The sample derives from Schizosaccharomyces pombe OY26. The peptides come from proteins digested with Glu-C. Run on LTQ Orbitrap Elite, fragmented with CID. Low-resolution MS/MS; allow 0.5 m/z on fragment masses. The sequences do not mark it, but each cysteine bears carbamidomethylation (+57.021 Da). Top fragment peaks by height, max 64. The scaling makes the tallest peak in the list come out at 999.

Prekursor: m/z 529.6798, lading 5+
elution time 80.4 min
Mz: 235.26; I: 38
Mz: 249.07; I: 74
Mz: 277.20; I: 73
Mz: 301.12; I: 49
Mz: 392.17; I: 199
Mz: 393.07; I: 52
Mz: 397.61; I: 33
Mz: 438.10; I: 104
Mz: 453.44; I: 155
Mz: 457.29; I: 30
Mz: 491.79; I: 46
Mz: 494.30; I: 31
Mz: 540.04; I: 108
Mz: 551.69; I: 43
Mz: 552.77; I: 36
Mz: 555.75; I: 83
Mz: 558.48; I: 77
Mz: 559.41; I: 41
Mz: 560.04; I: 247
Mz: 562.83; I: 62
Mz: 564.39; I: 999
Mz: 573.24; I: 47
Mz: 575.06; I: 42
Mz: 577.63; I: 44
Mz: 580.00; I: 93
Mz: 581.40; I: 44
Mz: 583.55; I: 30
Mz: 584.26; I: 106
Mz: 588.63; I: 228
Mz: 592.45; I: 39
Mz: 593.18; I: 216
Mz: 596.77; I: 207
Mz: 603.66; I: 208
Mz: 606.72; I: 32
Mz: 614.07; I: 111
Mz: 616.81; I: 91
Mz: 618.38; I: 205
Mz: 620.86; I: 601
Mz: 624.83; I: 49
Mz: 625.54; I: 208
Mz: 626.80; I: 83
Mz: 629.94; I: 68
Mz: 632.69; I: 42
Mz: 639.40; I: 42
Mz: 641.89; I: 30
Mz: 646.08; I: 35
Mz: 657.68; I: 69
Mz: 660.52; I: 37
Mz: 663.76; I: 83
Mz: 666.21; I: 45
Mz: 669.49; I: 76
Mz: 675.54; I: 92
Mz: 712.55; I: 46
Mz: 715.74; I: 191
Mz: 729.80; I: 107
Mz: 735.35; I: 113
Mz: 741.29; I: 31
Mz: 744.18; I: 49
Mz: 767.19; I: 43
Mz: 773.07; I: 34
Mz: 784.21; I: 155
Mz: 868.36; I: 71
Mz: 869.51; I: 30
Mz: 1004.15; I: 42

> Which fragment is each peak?
y(2) at 235.26, a(2) at 249.07, b(2) at 277.20, b(3) at 392.17, b(3) M+1 at 393.07, y(9)²⁺ at 540.04, b(15)³⁺ at 593.18, b(16)-H2O³⁺ at 620.86, b(16)³⁺ at 626.80, y(5) at 639.40, b(12)²⁺ at 715.74, b(13)²⁺ or y(20)-H2O³⁺ at 784.21, y(7) at 868.36, y(7) M+1 at 869.51

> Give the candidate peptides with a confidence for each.
FEDQRQKLDAVVHPITQKLYSE
Est. probability: 99%
Close rivals: none close

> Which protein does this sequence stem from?
Endoplasmic reticulum chaperone BiP (bip1, P36604), residues 622 to 643.

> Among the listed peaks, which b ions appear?
b2, b3, b12, b15 and b16.

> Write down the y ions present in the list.
y2, y5, y7 and y9.

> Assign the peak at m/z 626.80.
m/z 626.80 is due to b(16)³⁺, that is, the first 16 residues (FEDQRQKLDAVVHPIT), charge 3+.